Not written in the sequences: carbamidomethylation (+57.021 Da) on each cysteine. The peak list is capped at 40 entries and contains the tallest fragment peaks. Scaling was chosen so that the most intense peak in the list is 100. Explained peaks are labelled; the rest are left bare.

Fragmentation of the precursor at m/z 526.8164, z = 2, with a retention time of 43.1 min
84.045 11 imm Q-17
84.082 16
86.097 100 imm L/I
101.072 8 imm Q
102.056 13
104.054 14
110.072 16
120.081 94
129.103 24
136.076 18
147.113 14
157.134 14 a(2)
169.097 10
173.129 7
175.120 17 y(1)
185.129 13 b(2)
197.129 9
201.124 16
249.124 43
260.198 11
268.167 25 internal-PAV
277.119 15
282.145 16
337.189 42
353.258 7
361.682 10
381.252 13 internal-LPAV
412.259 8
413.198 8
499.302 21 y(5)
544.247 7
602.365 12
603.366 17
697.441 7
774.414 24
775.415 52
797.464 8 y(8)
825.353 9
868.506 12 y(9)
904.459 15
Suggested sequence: ALAGQLPAVGR, probability 80%
Measured neutral mass: 1051.618 Da

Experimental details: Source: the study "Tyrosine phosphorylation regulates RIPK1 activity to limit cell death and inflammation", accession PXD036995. Organism: Homo sapiens. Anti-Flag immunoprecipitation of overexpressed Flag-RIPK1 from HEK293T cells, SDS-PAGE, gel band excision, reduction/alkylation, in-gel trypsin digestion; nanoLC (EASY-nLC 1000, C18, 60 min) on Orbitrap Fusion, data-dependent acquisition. Recorded for this sample: strain: HEK293T; material: cells; genotype: overexpression of Flag-tagged human RIPK1; treatment: anti-Flag pull-down of Flag-RIPK1; extract: anti-Flag immunoprecipitate, in-gel tryptic digest. The proteins underwent trypsin digestion. The fragmentation method was HCD, and the measurements were made on Orbitrap Fusion.